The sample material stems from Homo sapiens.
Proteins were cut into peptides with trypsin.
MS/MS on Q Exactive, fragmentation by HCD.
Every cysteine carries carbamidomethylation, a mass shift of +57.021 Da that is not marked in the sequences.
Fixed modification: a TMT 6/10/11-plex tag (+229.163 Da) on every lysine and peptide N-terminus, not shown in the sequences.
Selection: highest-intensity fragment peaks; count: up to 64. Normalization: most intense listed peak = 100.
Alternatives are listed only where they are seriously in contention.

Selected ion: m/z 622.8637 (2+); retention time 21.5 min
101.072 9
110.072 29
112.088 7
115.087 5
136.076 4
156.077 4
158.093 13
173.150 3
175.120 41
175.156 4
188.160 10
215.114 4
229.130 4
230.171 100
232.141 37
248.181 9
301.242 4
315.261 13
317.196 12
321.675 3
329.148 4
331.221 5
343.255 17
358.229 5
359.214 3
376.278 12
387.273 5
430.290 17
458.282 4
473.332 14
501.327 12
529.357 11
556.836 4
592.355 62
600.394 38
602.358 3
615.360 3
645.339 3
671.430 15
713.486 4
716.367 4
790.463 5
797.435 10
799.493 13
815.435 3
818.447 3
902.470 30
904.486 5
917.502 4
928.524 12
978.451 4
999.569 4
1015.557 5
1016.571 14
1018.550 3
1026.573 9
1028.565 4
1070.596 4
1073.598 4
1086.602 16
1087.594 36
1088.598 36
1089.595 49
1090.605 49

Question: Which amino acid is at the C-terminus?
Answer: The residue is arginine (R).

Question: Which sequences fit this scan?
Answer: LSVAAQEAAR
Assignment confidence: high
Could also be: nothing close

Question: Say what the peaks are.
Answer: 101.07 immonium Q, 112.09 immonium R-NH3, 158.09 y1-NH3, 175.12 y1, 229.13 y2-NH3, 230.17 intact tag, 315.26 a1, 317.20 y3, 329.15 int. AQE, 343.26 b1, 430.29 b2, 529.36 b3, 600.39 b4, 645.34 y6, 671.43 b5, 716.37 y7, 797.44 y8-H2O, 799.49 b6, 815.44 y8, 902.47 y9, 928.52 b7, 999.57 b8, 1070.60 b9

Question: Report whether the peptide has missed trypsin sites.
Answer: None were missed.

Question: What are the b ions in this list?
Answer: b1, b2, b3, b4, b5, b6, b7, b8 and b9.

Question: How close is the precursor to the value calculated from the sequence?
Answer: That is an error of +3.3 ppm, since the calculated m/z is 622.8616.